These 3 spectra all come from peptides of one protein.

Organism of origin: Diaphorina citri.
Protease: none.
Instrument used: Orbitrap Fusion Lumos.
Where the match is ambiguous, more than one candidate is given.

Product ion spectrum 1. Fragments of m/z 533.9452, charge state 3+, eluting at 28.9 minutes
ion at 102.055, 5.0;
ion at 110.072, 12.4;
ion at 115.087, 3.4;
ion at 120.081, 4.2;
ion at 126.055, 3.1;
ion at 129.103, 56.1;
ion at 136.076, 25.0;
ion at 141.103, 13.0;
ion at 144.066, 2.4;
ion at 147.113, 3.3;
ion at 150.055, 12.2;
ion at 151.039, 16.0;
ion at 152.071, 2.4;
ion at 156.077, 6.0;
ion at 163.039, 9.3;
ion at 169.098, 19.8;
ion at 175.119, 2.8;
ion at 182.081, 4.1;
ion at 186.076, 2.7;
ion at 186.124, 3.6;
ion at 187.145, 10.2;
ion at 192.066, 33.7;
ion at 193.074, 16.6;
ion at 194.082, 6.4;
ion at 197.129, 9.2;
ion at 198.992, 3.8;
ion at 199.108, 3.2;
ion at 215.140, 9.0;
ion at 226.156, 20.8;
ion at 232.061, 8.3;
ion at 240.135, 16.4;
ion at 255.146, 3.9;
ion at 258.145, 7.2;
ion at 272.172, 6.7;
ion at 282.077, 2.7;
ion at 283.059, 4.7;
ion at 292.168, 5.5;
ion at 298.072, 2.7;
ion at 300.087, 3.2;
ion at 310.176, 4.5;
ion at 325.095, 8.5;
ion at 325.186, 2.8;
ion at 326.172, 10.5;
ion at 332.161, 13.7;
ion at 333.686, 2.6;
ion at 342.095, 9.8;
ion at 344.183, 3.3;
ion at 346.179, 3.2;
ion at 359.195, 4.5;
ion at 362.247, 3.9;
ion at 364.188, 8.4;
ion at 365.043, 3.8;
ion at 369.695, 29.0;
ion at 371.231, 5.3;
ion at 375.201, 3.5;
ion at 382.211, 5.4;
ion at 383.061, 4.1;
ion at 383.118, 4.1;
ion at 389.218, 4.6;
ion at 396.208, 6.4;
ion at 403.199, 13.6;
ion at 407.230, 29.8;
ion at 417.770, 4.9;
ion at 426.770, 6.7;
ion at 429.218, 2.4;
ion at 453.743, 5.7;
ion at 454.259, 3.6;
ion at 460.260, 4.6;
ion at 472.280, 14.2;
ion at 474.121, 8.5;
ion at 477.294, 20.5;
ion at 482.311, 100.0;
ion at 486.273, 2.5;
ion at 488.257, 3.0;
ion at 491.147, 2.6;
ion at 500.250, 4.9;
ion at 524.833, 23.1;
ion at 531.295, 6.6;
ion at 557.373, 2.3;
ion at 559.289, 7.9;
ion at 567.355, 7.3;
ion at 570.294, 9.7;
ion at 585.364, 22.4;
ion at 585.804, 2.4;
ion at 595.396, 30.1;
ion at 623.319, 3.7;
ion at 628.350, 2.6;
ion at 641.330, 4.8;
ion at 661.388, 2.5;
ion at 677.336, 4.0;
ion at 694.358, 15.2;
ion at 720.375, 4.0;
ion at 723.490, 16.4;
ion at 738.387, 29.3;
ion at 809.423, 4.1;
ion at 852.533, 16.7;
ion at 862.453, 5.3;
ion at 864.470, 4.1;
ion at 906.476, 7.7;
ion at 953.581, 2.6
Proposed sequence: YKPAYAPAPAYPKY (near certain, 99%)
What each peak is:
ion	m/z
imm. Y	136.076
y1	182.081
internal APA	240.135
b2	292.168
y2	310.176
internal PAY	332.161
y6++	369.695
b3	389.218
b7++	396.208
internal PAYA	403.199
y3	407.230
internal PAYP	429.218
y8++	453.743
b4	460.260
internal PAYAP	500.250
y4	570.294
b5	623.319
y5	641.330
b6-NH3	677.336
b6	694.358
y6	738.387
y7	809.423
b8	862.453
y8	906.476

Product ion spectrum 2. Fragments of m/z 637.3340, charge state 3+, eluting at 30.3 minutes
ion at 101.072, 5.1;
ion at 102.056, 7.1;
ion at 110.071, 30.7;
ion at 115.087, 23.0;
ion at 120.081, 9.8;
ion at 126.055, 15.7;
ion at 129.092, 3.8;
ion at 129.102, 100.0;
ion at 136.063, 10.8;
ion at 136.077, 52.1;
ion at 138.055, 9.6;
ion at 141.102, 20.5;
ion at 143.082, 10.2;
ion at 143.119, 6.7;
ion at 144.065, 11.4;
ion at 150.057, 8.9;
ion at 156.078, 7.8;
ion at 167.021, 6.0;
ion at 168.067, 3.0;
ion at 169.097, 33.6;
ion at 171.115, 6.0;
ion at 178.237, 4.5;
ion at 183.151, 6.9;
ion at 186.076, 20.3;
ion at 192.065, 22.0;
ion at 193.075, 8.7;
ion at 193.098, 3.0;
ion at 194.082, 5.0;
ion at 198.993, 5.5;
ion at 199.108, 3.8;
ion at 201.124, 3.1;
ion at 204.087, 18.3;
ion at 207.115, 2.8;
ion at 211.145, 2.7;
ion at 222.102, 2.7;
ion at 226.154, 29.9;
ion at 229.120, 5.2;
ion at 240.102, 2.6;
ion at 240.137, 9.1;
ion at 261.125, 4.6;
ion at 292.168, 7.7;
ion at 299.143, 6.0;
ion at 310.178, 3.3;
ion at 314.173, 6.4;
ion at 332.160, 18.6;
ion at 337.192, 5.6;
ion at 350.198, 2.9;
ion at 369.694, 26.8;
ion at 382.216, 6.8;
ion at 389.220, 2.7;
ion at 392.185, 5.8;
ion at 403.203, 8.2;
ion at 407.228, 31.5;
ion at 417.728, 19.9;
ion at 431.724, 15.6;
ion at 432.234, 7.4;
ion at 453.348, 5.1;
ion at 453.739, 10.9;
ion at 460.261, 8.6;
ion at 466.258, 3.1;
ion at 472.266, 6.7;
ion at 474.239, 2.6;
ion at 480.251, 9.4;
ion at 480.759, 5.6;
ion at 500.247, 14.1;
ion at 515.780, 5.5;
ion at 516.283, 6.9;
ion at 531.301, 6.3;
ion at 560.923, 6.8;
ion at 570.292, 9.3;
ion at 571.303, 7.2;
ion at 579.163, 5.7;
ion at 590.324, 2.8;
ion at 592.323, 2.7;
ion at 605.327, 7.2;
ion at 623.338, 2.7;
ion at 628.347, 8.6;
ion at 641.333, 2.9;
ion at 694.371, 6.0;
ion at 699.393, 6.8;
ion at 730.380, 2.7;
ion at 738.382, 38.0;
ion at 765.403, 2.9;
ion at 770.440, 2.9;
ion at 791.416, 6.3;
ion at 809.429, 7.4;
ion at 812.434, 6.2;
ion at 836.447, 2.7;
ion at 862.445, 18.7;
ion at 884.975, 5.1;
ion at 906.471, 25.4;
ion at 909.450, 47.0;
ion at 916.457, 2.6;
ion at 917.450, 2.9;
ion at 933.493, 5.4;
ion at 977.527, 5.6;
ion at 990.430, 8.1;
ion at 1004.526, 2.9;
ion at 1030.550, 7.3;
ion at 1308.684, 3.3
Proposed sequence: AAPAYKPAYAPAPAYPKY (near certain, 98%)
What each peak is:
ion	m/z
a2	115.087
imm. Y	136.077
b2	143.082
b3	240.137
y2-H2O	292.168
y2	310.178
internal APAP	337.192
b7++	350.198
y6++	369.694
y3-H2O	389.220
internal APAY	403.203
y3	407.228
y8++	453.739
internal PAYK	460.261
b5	474.239
y4	570.292
internal PAYKPA	628.347
y5	641.333
b7	699.393
y6	738.382
b8	770.440
y7	809.429
y8	906.471
b9-NH3	916.457
b9	933.493
y9	977.527
b10	1004.526
y12	1308.684

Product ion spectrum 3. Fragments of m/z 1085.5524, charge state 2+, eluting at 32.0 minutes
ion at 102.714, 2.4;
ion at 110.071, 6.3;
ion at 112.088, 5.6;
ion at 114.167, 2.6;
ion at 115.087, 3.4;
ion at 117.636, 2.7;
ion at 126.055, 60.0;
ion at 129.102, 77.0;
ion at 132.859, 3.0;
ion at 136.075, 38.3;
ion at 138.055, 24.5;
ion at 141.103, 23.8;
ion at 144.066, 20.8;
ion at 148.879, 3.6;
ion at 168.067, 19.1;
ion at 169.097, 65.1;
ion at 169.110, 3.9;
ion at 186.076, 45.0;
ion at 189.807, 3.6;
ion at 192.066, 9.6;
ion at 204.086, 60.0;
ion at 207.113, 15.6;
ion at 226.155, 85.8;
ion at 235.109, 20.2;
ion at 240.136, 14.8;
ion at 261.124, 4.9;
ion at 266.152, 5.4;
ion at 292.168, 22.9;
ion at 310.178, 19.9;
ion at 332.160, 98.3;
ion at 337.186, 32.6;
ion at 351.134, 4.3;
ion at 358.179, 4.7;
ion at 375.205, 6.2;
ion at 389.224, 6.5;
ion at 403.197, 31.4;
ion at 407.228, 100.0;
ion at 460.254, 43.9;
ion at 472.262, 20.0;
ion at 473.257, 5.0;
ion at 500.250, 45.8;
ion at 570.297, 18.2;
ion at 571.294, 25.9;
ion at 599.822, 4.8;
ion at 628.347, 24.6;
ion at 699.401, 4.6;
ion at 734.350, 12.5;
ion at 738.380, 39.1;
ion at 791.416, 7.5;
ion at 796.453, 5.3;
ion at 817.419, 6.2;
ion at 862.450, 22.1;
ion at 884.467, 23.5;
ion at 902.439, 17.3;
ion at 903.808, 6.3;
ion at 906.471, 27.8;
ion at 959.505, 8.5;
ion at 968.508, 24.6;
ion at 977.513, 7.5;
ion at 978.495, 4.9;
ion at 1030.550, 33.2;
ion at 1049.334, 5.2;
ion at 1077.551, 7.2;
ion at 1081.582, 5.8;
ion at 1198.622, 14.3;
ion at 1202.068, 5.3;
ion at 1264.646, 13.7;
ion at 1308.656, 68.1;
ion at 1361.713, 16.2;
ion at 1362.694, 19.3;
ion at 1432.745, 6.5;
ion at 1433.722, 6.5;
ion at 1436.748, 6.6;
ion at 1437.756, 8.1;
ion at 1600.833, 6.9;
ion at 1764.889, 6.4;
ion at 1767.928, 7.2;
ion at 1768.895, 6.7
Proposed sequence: YPAAPAYKPAYAPAPAYPKY (near certain, 99%)
What each peak is:
ion	m/z
imm. Y	136.075
internal PA-CO	141.103
internal PA	169.097
internal AY-CO	207.113
internal KP	226.155
internal AY	235.109
internal PAA	240.136
b2	261.124
internal PAP	266.152
y2-H2O	292.168
y2	310.178
b3	332.160
internal PAAP	337.186
a4	375.205
y3-H2O	389.224
b4	403.197
y3	407.228
internal PAYK	460.254
b5	500.250
y4	570.297
b6	571.294
internal PAYKPA	628.347
b7	734.350
y6	738.380
b8	862.450
y16++	884.467
y8	906.471
b9	959.505
y9	977.513
b10	1030.550
b12	1264.646
y12	1308.656
b13	1361.713
b14	1432.745
y13	1436.748
y13 isotope	1437.756
b16	1600.833
y16	1767.928

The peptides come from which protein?
LOW QUALITY PROTEIN: cuticle protein 19.8-like (LOC103504905, A0A3Q0IIW2).

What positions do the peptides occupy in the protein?
YPAAPAYKPAYAPAPAYPKY (297-316), AAPAYKPAYAPAPAYPKY (299-316), YKPAYAPAPAYPKY (303-316).

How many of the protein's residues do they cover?
20 of 333 residues (6%).